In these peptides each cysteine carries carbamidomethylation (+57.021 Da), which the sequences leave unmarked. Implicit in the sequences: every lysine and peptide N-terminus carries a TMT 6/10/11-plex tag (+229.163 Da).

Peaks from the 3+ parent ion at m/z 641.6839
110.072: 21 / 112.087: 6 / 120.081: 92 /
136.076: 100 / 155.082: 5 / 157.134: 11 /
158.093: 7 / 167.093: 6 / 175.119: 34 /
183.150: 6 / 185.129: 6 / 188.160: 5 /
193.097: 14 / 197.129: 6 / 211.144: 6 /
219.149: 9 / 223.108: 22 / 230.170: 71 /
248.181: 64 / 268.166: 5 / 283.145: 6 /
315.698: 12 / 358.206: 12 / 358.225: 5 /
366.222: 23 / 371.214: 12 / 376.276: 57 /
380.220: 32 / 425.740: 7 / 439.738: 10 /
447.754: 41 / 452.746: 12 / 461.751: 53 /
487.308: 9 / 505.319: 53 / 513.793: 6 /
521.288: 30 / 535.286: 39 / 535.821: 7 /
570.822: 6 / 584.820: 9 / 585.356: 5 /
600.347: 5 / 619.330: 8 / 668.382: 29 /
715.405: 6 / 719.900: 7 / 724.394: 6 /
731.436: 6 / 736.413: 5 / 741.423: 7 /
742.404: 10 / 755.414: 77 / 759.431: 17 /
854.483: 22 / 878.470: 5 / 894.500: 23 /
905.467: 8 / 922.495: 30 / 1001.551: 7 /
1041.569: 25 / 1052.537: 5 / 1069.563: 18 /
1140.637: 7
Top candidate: RSNATYFVSYEK
Match confidence: 99%
Close rivals: n/a
PTMs: only the fixed ones | Calculated monoisotopic mass: 1922.0304 Da | Backbone bonds with an ion: 7 of 11 | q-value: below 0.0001 | Order not shown by the fragments: R1-T5
Fragment matches: y1 at 376.276; y2 at 505.319; y3 at 668.382; y4 at 755.414; y5 at 854.483; y6 at 1001.551; b5 at 759.431; b5(2+) at 380.220; b6 at 922.495; b6(2+) at 461.751; b7 at 1069.563; b7(2+) at 535.286; b8(2+) at 584.820; y2-H2O at 487.308; b5-H2O at 741.423; b5-NH3 at 742.404; b5-H2O(2+) at 371.214; b6-NH3 at 905.467; b6-H2O(2+) at 452.746; b7-NH3 at 1052.537; b9-H2O(2+) at 619.330; a5 at 731.436; a6 at 894.500; a7 at 1041.569; imm(R-NH3) at 112.087; imm(F) at 120.081; imm(Y) at 136.076; intact tag at 230.170

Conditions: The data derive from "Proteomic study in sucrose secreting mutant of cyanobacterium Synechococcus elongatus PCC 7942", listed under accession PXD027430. The sample was obtained from Synechococcus elongatus PCC 7942 = FACHB-805. Conditions of this sample: strain: PCC 7942. The proteins had been digested by trypsin. The peptides were measured on Q Exactive HF.